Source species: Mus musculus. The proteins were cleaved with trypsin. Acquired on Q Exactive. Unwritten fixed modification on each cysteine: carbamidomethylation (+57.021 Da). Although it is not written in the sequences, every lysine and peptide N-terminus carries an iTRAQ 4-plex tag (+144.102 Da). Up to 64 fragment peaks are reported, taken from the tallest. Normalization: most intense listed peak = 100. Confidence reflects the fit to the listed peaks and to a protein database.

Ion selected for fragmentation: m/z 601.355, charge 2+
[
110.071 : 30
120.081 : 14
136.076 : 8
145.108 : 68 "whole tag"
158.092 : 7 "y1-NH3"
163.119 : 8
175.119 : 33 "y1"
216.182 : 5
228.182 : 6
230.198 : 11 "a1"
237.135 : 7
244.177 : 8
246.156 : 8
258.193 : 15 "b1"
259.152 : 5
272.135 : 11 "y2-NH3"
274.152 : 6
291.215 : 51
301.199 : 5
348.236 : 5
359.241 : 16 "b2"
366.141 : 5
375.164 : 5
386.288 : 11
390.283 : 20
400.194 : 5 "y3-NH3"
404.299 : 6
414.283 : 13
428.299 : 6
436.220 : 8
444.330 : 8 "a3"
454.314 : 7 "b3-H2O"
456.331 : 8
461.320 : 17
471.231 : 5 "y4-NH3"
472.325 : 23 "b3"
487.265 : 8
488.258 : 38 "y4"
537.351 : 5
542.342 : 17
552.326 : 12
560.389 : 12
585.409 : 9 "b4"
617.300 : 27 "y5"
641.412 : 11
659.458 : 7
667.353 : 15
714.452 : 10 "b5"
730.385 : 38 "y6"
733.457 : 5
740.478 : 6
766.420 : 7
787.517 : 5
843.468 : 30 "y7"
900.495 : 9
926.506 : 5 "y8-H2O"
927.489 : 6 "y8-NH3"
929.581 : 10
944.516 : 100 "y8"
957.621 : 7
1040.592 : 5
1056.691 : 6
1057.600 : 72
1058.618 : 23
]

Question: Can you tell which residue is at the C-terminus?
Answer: R = arginine.

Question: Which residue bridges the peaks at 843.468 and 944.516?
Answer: Subtraction gives 101.048, which matches the residue mass of threonine (T) (101.048).

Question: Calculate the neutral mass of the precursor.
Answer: 1200.695 Da, obtained as 2 × (m/z − 1.00728).

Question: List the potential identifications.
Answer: ITLLEAQNR
Reliability: 99%
Runners-up: none